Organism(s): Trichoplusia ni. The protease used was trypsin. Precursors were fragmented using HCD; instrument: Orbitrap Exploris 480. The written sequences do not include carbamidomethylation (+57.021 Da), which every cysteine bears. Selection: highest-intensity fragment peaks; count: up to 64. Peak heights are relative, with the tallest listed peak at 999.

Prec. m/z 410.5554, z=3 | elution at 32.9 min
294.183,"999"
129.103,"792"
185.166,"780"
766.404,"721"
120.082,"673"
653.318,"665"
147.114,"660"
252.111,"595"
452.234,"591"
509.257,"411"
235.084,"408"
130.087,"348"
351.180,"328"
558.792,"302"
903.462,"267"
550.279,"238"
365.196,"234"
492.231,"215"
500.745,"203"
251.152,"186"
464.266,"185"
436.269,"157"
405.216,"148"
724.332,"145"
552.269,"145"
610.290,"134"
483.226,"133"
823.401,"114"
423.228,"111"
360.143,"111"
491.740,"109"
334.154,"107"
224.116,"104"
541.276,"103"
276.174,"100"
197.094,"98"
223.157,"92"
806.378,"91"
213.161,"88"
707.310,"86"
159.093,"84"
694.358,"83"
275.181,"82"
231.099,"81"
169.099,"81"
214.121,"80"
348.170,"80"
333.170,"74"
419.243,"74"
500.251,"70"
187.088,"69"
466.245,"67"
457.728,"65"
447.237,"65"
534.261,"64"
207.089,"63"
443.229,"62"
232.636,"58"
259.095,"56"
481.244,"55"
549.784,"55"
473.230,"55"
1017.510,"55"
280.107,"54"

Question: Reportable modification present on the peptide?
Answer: No reportable modification.

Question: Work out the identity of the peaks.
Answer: 120.082: imm F, 129.103: y1-H2O+, 130.087: y1-NH3+, 147.114: y1+, 185.166: a2+, 213.161: b2+, 214.121: internal VN, 223.157: internal HL-CO, 224.116: internal NH-CO, 231.099: internal TE, 232.636: b4++, 251.152: internal HL, 252.111: internal NH, 259.095: internal EE, 276.174: y2-H2O+, 294.183: y2+, 351.180: internal VNH, 360.143: internal TEE, 365.196: internal NHL, 405.216: y3-H2O+, 423.228: y3+, 436.269: a4+, 443.229: y7-H2O++, 447.237: b4-NH3+, 452.234: y7++, 464.266: b4+, 466.245: internal NHLT, 473.230: internal LTEE, 481.244: internal HLTE, 500.251: y8-H2O++, 500.745: y8-NH3++, 509.257: y8++, 534.261: y4-H2O+, 549.784: y9-H2O++, 550.279: y9-NH3++, 552.269: y4+, 558.792: y9++, 653.318: y5+, 766.404: y6+, 903.462: y7+, 1017.510: y8+

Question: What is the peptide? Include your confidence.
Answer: LVNHLTEEFK (confident)

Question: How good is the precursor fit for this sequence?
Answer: The calculated m/z equals 410.5557; accordingly, the error equals -0.7 ppm.